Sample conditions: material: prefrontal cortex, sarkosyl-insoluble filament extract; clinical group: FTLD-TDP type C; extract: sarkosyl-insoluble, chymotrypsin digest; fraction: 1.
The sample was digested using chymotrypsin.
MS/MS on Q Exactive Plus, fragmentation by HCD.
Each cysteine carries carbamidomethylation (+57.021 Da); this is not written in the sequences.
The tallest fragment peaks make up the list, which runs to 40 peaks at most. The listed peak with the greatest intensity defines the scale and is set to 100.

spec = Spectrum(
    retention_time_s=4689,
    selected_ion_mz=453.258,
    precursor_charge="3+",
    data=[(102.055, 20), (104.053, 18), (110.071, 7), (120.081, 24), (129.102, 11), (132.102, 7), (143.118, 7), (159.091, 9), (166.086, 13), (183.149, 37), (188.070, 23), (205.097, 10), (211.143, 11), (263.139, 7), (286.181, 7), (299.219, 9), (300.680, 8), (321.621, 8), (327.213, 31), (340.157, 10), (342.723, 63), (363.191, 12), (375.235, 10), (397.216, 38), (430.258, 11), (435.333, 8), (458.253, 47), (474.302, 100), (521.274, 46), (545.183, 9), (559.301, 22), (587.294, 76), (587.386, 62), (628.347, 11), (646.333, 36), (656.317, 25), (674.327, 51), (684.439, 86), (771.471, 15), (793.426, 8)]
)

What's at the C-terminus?
L/I, leucine or isoleucine.

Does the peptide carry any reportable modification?
None to report.

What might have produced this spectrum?
RGIMESPIVRSL
ID confidence: 99%
Lower-ranked matches: nothing close

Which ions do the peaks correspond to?
102.055 [immonium E], 104.053 [immonium M], 132.102 [y1], 183.149 [internal PI-CO], 211.143 [internal PI], 299.219 [a3], 327.213 [b3], 342.723 [y6^2], 375.235 [y3], 430.258 [a4], 458.253 [b4], 474.302 [y4], 559.301 [a5], 587.294 [b5], 587.386 [y5], 646.333 [a6], 656.317 [b6-H2O], 674.327 [b6], 684.439 [y6], 771.471 [y7]

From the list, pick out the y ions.
y1, y3, y4, y5, y6 and y7.

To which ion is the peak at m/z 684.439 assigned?
m/z 684.439 = y6; the last 6 residues (PIVRSL), charge 1+.

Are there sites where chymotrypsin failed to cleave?
Missed sites: 0.